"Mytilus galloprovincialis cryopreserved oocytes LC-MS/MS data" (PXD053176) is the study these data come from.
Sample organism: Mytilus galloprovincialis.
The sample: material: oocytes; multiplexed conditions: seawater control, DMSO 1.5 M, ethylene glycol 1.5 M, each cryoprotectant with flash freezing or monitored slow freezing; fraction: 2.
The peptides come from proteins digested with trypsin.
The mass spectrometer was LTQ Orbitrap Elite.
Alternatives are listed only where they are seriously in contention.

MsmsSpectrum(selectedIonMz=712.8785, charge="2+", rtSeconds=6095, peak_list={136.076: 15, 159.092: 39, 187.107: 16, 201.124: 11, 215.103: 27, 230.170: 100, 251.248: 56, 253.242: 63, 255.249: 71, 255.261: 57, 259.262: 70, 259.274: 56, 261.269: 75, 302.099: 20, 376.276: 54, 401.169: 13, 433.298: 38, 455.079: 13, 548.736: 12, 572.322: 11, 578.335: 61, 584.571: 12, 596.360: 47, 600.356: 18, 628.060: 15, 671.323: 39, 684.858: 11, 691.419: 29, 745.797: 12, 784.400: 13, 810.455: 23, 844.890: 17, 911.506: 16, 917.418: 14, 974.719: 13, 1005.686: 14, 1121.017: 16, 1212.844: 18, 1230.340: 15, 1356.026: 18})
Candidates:
1. VDADLTVDYGK[TMT6plex] (high)
Elemental formula: C60[13C]4H102N13[15N]O22 | Error: +1.9 ppm | Share of listed intensity explained: 28% | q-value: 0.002 | Protein match: Vitellogenin domain-containing protein (MGAL_10B068583, A0A8B6DJL7) | Location: 1195-1205 | Taxon: Mytilus galloprovincialis | Measured neutral mass: 1423.742 Da | Order not shown by the fragments: V1-D2, A3-D4, V7-D8
Peak annotations:
- y1, 376.276
- y2, 433.298
- y3, 596.360
- y5, 810.455
- y6, 911.506
- b2, 215.103
- b4, 401.169
- a2, 187.107
- imm. Y, 136.076
- intact tag, 230.170